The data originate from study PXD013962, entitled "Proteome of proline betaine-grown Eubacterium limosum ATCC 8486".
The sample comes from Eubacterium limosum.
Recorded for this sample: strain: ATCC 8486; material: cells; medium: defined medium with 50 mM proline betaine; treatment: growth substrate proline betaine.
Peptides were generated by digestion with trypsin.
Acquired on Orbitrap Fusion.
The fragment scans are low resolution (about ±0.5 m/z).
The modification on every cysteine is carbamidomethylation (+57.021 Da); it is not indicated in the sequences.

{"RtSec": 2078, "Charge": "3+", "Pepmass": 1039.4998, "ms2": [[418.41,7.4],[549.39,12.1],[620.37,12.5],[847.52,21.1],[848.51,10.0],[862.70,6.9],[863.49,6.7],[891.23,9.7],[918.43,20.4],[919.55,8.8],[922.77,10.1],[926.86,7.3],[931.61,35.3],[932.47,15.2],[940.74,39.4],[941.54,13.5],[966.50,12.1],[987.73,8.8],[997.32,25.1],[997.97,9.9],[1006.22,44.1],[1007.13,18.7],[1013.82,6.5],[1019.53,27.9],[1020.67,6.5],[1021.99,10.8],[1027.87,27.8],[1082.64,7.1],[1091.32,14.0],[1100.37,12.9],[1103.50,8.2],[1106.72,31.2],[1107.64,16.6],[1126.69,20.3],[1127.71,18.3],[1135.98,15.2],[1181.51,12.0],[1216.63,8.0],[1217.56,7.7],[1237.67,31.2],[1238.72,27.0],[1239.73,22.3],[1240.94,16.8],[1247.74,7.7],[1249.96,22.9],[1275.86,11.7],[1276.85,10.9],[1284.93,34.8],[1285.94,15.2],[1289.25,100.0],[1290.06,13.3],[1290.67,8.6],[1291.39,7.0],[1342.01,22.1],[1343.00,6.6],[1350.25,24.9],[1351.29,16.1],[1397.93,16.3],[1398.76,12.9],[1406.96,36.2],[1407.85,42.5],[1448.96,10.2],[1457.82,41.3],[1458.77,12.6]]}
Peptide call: GGIFYSMGVTQHATGTDGVMSTANLAMITGK (almost certain)
PTMs: none
Molecular formula: C133H214N36O44S3
Precursor error: -0.0 ppm
Cleavages seen: 13 of 30
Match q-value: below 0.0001
Measured neutral mass: 3115.478 Da
Order not shown by the fragments: G1-M7, G8-V9, T10-D17, N24-L25, T29-K31
Fragment annotation:
- y4, 418.41
- y5, 549.39
- y6, 620.37
- y8, 847.52
- y9, 918.43
- y10, 1019.53
- y11, 1106.72
- y12, 1237.67
- y22^2, 1103.50
- y24^2, 1181.51
- b17^2, 862.70
- b18^2, 891.23
- b19^2, 940.74
- b20^2, 1006.22
- b22^2, 1100.37
- b23^2, 1135.98
- b26^2, 1284.93
- b27^2, 1350.25
- b28^2, 1406.96
- b19-18^2, 931.61
- b23-18^2, 1126.69
- b26-18^2, 1275.86
- b28-18^2, 1397.93
- y8 isotope, 848.51
- y9 isotope, 919.55
- y10 isotope, 1020.67
- y11 isotope, 1107.64
- y12 isotope, 1238.72